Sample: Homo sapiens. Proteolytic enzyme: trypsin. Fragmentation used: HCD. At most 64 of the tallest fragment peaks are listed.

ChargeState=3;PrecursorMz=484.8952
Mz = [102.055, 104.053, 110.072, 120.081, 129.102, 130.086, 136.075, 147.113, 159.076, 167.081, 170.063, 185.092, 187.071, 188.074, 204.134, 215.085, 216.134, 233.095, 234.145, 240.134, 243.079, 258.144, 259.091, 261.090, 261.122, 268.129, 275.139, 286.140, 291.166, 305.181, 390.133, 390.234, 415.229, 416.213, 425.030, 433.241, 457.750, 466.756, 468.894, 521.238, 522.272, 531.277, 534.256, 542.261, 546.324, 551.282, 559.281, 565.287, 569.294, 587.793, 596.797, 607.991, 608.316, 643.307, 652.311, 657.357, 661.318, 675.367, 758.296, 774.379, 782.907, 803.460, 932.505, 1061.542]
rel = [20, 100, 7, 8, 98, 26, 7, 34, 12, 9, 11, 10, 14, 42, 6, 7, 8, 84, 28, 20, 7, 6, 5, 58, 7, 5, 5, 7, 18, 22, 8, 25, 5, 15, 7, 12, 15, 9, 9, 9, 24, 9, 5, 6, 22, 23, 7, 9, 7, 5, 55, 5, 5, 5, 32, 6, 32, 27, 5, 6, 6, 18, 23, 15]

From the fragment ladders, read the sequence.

The precursor's neutral mass is 1451.664 Da, given m/z 484.8952 and charge 3+.

y series, read from the C-terminus, beginning at water plus a proton (19.018):
y1 147.113: +128.095 = K
y2 234.145: +87.032 = S
y3 305.181: +71.036 = A
y4 433.241: +128.060 = Q
y5 546.324: +113.083 = L/I
y6 675.367: +129.043 = E
y7 803.460: +128.093 = K
y8 932.505: +129.045 = E
y9 1061.542: +129.037 = E
Interval from the last y ion to the full peptide (MH+): 391.13 = an unassigned stretch

Together the steps give [391.13]EEKELQASK, with each open stretch written as its mass. Leu and Ile weigh the same, so both are written L.

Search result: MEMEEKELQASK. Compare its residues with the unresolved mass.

391.13 = MEM (calculated 391.124)
The peptide's calculated mass is 1451.664 Da.

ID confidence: 0.99
Ions assigned:
  102.055 Imm-E
  104.053 Imm-M
  129.102 y1-H2O
  130.086 y1-NH3
  147.113 y1
  159.076 internal AS
  216.134 y2-H2O
  233.095 a2
  234.145 y2
  240.134 internal EK-H2O
  243.079 b2-H2O
  258.144 internal EK
  259.091 internal EE
  261.090 b2
  305.181 y3
  390.133 internal EME
  415.229 y4-H2O
  416.213 y4-NH3
  433.241 y4
  457.750 y8-H2O++
  466.756 y8++
  522.272 y9-H2O++
  531.277 y9++
  546.324 y5
  587.793 y10-H2O++
  596.797 y10++
  652.311 y11-H2O++
  657.357 y6-H2O
  661.318 y11++
  675.367 y6
  803.460 y7
  932.505 y8
  1061.542 y9